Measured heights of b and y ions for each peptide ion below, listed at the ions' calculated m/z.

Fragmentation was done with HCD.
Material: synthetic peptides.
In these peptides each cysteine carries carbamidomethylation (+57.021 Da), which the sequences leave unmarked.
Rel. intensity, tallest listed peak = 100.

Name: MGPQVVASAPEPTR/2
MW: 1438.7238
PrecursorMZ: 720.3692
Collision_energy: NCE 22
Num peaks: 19
286.12 2 b3+
373.22 11 y3+
414.18 13 b4+
513.25 46 b5+
599.31 52 y5+
612.32 35 b6+
626.34 75 y12++
654.85 8 y13++
670.35 26 y6+
683.35 21 b7+
757.38 46 y7+
770.39 10 b8+
828.42 76 y8+
841.42 16 b9+
927.49 100 y9+
1026.56 24 y10+
1067.52 4 b11+
1154.62 4 y11+
1251.67 1 y12+

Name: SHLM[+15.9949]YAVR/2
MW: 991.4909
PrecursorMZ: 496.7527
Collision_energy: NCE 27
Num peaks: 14
175.12 10 y1+
225.10 100 b2+
274.19 3 y2+
338.18 28 b3+
345.22 5 y3+
384.71 1 y6++
453.24 38 y7++
485.22 7 b4+
508.29 14 y4+
648.28 2 b5+
655.32 31 y5+
719.32 4 b6+
768.41 74 y6+
818.39 4 b7+

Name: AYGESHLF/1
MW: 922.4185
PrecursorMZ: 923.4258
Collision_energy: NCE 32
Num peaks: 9
235.11 10 b2+
279.17 10 y2+
292.13 10 b3+
416.23 31 y3+
503.26 21 y4+
508.20 9 b5+
645.26 100 b6+
689.33 14 y6+
758.35 49 b7+

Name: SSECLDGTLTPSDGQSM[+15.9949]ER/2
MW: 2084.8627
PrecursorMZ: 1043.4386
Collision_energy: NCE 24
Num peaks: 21
175.12 2 y1+
304.16 1 y2+
464.14 4 b4+
538.23 4 y4+
577.23 4 b5+
666.29 1 y5+
692.26 8 b6+
723.31 8 y6+
749.28 2 b7+
838.34 3 y7+
850.32 7 b8+
925.37 2 y8+
963.41 8 b9+
1022.42 100 y9+
1064.46 18 b10+
1123.47 37 y10+
1236.55 16 y11+
1337.60 4 y12+
1394.62 11 y13+
1509.65 9 y14+
1622.73 1 y15+

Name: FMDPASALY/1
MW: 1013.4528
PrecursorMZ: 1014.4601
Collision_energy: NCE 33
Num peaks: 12
182.08 7 y1+
279.12 19 b2+
295.17 18 y2+
366.20 1 y3+
394.14 100 b3+
453.23 4 y4+
491.20 12 b4+
562.23 17 b5+
621.32 33 y6+
649.27 22 b6+
720.30 65 b7+
833.39 16 b8+

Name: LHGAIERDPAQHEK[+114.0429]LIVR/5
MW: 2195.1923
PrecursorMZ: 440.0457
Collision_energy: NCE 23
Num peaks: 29
175.12 12 y1+
194.14 5 y3++
250.68 2 y4++
251.15 34 b2+
274.19 92 y2+
298.16 1 b8+++
308.17 2 b3+
371.75 3 y5++
379.21 3 b4+
387.27 70 y3+
435.59 44 y10+++
442.56 5 b12+++
446.74 100 b8++
485.58 6 b13+++
495.26 18 b9++
500.36 11 y4+
504.80 14 y7++
525.96 2 y12+++
530.78 13 b10++
566.29 15 b14+++
568.83 7 y8++
568.98 16 y13+++
594.81 10 b11++
603.98 14 b15+++
606.67 17 y14+++
630.35 6 y15+++
641.68 1 b16+++
652.88 2 y10++
871.54 1 y6+

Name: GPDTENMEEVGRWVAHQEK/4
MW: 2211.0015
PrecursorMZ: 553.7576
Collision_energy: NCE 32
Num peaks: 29
147.11 9 y1+
155.08 23 b2+
270.11 24 b3+
271.14 3 y4++
276.16 7 y2+
306.66 3 y5++
371.16 9 b4+
403.89 5 y10+++
404.21 16 y3+
446.90 3 y11+++
500.20 7 b5+
533.60 4 y13+++
541.27 20 y4+
555.79 44 y9++
571.61 1 y14+++
605.33 55 y10++
612.31 23 y5+
614.24 16 b6+
648.31 6 y16+++
669.85 100 y11++
686.65 3 y17+++
711.38 4 y6+
734.37 82 y12++
745.28 4 b7+
799.89 25 y13++
856.91 31 y14++
897.46 3 y7+
904.90 3 b16++
921.43 13 y15++

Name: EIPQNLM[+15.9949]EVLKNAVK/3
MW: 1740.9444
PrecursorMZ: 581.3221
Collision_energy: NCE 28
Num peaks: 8
147.11 3 y1+
243.13 9 b2+
559.36 2 y5+
580.84 3 y10++
637.86 12 y11++
672.44 3 y6+
701.89 7 y12++
750.42 100 y13++

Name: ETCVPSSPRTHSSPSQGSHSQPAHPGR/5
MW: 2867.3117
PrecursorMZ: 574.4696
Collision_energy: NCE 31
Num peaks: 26
175.12 8 y1+
231.10 13 b2+
233.63 7 y4++
317.67 24 y6++
329.19 57 y3+
391.13 25 b3+
425.22 3 y8++
466.25 17 y4+
481.57 37 y14+++
490.20 3 b4+
493.75 10 y9++
537.29 9 y5+
539.59 9 y16+++
565.78 19 y11++
585.28 2 y17+++
629.81 3 y12++
634.34 99 y6+
673.32 13 y13++
703.34 24 y20+++
721.85 57 y14++
732.35 42 y21+++
761.36 100 y22+++
765.36 17 y15++
793.71 100 y23+++
808.88 10 y16++
849.43 20 y8+

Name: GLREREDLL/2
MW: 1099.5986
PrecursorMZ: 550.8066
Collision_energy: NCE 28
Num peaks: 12
132.10 5 y1+
171.11 2 b2+
245.19 2 y2+
306.68 2 b5++
327.21 2 b3+
371.20 6 b6++
428.72 100 b7++
456.26 6 b4+
465.75 2 y7++
485.26 9 b8++
645.36 3 y5+
774.40 3 y6+

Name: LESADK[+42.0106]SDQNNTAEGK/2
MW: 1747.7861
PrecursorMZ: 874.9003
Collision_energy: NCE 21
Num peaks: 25
147.11 4 y1+
204.13 64 y2+
243.13 17 b2+
330.17 8 b3+
333.18 38 y3+
404.21 39 y4+
505.26 18 y5+
516.23 6 b5+
619.30 10 y6+
674.80 5 y12++
686.34 31 b6+
733.35 24 y7+
753.84 100 y14++
773.37 7 b7+
818.36 8 y15++
861.41 23 y8+
888.39 18 b8+
976.43 35 y9+
1016.45 7 b9+
1063.47 84 y10+
1233.57 29 y11+
1348.60 26 y12+
1416.62 10 b13+
1506.67 19 y14+
1545.67 29 b14+